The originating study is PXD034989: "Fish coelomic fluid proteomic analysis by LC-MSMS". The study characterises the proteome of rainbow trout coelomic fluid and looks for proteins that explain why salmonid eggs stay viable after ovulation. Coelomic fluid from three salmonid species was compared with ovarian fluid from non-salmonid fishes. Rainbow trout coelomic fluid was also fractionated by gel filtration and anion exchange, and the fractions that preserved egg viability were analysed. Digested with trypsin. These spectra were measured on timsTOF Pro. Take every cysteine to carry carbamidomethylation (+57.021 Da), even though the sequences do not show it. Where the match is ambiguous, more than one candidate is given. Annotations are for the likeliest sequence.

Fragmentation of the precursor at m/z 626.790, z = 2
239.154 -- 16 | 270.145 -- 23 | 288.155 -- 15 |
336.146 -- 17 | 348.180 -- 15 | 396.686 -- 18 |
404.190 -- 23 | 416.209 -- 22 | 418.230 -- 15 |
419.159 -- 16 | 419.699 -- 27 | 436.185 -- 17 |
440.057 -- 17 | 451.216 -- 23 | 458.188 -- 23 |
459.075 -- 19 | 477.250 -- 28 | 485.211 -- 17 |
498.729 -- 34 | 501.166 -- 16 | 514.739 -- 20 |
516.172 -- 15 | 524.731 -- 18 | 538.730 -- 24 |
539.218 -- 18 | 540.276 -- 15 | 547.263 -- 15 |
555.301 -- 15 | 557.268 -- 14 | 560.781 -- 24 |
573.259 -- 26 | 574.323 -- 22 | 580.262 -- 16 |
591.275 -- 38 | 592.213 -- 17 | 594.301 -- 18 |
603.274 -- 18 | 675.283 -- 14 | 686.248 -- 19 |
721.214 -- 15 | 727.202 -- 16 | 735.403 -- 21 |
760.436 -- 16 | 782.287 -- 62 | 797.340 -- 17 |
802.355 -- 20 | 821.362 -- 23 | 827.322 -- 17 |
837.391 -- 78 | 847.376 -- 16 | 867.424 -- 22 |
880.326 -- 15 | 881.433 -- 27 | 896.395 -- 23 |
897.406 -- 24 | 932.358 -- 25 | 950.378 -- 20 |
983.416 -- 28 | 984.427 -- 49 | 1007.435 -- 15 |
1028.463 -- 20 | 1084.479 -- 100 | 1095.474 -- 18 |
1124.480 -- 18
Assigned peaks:
418.230  y4
547.263  y5 +E
896.395  y8 +GYE
983.416  y9 +S
1084.479  y10 +T
591.275  y11^2 +P
270.145  b3 +APT
950.378  b9
821.362  y7-H2O
932.358  b9-H2O
897.406  y8 isotope
Possible peptides:
* APTSGYEEDVGK, 0.99
Elemental formula: C53H81N13O22
Calculated mass: 1251.5619 Da
Explained intensity: 23%
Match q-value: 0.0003
Order not fixed by the main ion series: G5-E7, V10-K12